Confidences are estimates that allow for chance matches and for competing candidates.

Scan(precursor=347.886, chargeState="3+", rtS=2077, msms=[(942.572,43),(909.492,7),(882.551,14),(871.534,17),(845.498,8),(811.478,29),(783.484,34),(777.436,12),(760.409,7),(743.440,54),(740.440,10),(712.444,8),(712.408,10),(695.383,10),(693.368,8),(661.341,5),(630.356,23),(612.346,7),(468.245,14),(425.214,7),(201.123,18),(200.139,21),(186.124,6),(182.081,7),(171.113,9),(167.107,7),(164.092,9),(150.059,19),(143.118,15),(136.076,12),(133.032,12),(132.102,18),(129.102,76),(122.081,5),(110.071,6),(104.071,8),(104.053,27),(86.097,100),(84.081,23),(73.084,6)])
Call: VAKINREVL - moderate / VAKAIRDGVI - very weak
More than one sequence is compatible with the scan.
Annotation, taking the likeliest candidate:
84.081 → K-NH3 immonium
86.097 → L/I immonium
132.102 → y1
143.118 → a2
171.113 → b2
200.139 → internal-AK
612.346 → y5-H2O
630.356 → y5
743.440 → y6
783.484 → a7
811.478 → b7
871.534 → y7
942.572 → y8

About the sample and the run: The study's record names Homo sapiens and Human immunodeficiency virus 1. Protease treatment was omitted before the peptides were measured. Acquisition instrument: Q Exactive HF.